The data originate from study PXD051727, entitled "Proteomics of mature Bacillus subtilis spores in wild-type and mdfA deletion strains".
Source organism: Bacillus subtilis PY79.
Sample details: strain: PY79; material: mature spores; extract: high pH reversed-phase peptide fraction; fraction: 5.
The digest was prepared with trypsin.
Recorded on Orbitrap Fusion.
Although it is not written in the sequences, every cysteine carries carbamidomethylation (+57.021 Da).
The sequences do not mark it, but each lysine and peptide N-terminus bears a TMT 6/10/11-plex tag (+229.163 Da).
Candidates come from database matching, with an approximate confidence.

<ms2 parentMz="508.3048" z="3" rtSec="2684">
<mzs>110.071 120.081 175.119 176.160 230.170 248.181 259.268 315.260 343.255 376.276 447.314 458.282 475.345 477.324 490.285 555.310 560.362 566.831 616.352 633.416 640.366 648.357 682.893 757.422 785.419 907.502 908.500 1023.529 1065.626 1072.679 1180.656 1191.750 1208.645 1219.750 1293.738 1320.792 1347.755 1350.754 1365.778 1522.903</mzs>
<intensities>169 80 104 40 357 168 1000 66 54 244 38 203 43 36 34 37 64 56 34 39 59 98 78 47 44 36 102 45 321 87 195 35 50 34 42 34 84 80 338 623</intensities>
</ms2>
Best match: IDGTVKFER
Match probability: 0.99
Modifications: only the fixed ones
Molecular formula: C63[13C]8H117N15[15N]2O19
Precursor error: +0.3 ppm
Intensity explained: 41%
Bond coverage: 6 of 8
Source protein: Large ribosomal subunit protein bL27 (rpmA, P05657)
Taxon: Bacillus subtilis
Neutral mass: 1521.893 Da
Peak identities: imm(F) at 120.081 | y1 at 175.119 | cleaved tag at 230.170 | a1 at 315.260 | b1 at 343.255 | b2 at 458.282 | b4 at 616.352 | y7 at 1065.626 | b6 at 1072.679 | y8 at 1180.656 | a7 at 1191.750 | b7 at 1219.750 | precursor at 1522.903